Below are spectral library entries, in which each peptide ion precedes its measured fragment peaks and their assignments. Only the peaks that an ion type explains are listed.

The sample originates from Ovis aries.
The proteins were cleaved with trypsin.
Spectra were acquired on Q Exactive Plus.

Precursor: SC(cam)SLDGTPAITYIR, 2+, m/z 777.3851
133.0431	3	immonium C(cam)
136.0756	5	immonium Y
169.0970	4	internal-PA
173.1284	7	internal-SL-CO
175.1189	15	y1
201.1230	6	internal-SL
220.0749	8	a2
248.0698	28	b2
282.1810	3	internal-PAI
288.2025	4	y2
317.0912	20	b3-H2O
335.1016	18	b3
383.2292	3	internal-TPAI
430.1749	4	b4-H2O
451.2660	6	y3
546.2929	3	internal-PAITY
552.3141	16	y4
665.3985	5	y5
736.4365	4	y6
816.4651	4	y7-NH3
833.4882	100	y7
934.5342	9	y8
973.5452	7	y9-H2O
991.5564	56	y9
1088.5739	7	y10-H2O
1106.5834	46	y10
1219.6689	14	y11
1288.6880	5	y12-H2O
1306.6997	26	y12
How sure: 99%